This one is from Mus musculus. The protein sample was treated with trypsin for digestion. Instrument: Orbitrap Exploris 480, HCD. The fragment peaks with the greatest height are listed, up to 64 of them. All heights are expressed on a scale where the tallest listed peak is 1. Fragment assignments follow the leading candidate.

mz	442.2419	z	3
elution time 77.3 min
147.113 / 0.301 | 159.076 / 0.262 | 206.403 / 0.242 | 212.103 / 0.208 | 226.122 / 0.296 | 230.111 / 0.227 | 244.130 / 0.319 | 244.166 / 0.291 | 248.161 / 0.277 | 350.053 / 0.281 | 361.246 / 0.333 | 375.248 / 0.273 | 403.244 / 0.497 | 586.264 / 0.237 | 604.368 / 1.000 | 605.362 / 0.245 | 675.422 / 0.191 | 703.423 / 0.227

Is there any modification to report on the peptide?
Modifications to report: none.

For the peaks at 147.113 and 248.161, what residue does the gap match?
The match is threonine (T): gap 101.048, residue mass 101.048.

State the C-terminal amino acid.
Lysine, i.e. K.

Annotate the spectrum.
y1: 147.113
y2: 248.161
y3: 361.246
y6: 604.368
b2: 159.076
b3: 230.111
b3-H2O: 212.103
int. SVG: 244.130

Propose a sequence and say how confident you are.
ASAAFSSVGSVITK
How sure: 99%

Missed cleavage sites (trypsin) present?
None were missed.

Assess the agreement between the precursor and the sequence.
Calculated m/z 442.2418 implies an error of +0.3 ppm.

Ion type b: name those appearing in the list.
b2 and b3.

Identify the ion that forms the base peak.
It is y6 at m/z 604.368: the last 6 residues (GSVITK), charge 1+.